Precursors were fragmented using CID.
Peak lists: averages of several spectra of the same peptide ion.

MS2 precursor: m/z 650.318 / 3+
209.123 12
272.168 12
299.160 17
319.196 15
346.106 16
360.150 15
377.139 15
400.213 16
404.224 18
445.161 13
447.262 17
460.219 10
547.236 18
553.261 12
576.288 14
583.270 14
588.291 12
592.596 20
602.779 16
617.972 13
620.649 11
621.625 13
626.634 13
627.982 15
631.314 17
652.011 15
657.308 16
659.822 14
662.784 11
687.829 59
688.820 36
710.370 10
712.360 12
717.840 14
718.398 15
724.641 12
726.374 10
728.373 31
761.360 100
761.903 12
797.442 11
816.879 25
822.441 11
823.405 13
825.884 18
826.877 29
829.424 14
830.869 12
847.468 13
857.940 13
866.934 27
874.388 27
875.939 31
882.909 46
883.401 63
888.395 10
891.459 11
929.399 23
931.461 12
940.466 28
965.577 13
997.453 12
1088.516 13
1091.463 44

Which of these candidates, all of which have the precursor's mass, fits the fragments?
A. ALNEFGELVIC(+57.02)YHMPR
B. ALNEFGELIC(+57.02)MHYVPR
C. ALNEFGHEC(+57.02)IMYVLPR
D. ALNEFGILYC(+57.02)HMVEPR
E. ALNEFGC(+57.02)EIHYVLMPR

Option D, ALNEFGILYC(+57.02)HMVEPR. Per candidate, the matched b and y ions number 6 for A, 6 for B, 6 for C, 8 for D and 6 for E.

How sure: confident, 99%
Ion assignments:
272.168 y2
360.150 int. MVE
447.262 int. GILY
602.779 y9^2+
626.634 y15^3+
631.314 y5
687.829 y11^2+
761.360 y12^2+
816.879 y13-18^2+
825.884 y13^2+
830.869 b14-17^2+
874.388 y14-17^2+
882.909 y14^2+
883.401 y14^2+ M+1
1091.463 y8